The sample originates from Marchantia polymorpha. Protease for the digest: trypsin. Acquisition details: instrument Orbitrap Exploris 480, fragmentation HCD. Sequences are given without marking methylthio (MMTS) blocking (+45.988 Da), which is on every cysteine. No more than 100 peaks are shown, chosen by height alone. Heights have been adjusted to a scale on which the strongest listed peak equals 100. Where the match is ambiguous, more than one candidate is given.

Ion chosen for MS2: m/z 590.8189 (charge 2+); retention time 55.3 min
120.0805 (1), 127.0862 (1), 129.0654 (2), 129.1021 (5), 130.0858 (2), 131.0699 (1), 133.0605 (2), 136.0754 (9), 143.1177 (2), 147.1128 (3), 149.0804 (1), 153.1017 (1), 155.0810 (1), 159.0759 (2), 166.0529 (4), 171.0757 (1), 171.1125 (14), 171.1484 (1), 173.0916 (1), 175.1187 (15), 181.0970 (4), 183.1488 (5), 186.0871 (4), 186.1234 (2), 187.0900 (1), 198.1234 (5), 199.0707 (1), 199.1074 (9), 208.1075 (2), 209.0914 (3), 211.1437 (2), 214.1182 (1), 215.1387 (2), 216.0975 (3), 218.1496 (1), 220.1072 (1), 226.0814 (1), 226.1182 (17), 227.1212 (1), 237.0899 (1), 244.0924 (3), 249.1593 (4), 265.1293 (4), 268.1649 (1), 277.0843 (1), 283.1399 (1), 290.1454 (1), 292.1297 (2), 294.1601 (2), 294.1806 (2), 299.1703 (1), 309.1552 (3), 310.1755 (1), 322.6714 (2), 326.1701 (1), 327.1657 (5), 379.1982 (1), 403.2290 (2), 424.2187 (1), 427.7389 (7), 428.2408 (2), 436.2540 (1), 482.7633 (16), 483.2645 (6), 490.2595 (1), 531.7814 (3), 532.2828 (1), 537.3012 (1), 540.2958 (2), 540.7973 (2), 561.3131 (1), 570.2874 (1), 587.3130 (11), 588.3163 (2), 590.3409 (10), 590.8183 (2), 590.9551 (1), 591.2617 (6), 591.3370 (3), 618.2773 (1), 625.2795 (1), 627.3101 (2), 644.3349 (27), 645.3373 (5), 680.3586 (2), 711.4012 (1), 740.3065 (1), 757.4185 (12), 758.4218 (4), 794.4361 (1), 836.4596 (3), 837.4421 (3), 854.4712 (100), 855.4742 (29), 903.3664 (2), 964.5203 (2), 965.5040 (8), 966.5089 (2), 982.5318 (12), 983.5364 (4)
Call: TPQPLGPSLDR
Estimated confidence: high, 99%
Other possibilities: none found
Elemental formula: C51H85N15O17
Calculated mass: 1179.6248 Da
Share of listed intensity explained: 77%
Backbone bonds with an ion: 10 of 10
Precursor neutral mass: 1179.623 Da
Peak labels: GP-28 internal = 127.0862, GP internal = 155.0810, a2 = 171.1125, y1 = 175.1187, b2-18 = 181.0970, PL-28 internal = 183.1488, PQ-28 internal = 198.1234, b2 = 199.1074, PL internal = 211.1437, PQ internal = 226.1182, PQ internal M+1 = 227.1212, PLG internal = 268.1649, y2 = 290.1454, y5(2+) = 294.1601, a3 = 299.1703, b3-18 = 309.1552, y6(2+) = 322.6714, b3 = 327.1657, y3 = 403.2290, b4 = 424.2187, y8(2+) = 427.7389, y8(2+) M+1 = 428.2408, PQPL internal = 436.2540, y9-18(2+) = 482.7633, y9-18(2+) M+1 = 483.2645, y4 = 490.2595, y10-17(2+) = 531.7814, y10-17(2+) M+1 = 532.2828, b5 = 537.3012, y10(2+) = 540.2958, y10(2+) M+1 = 540.7973, y5-17 = 570.2874, y5 = 587.3130, y5 M+1 = 588.3163, prec(2+) = 590.8183, y6-17 = 627.3101, y6 = 644.3349, y6 M+1 = 645.3373, y7 = 757.4185, y7 M+1 = 758.4218, y8-18 = 836.4596, y8-17 = 837.4421, y8 = 854.4712, y8 M+1 = 855.4742, y9-18 = 964.5203, y9-17 = 965.5040, y9-17 M+1 = 966.5089, y9 = 982.5318, y9 M+1 = 983.5364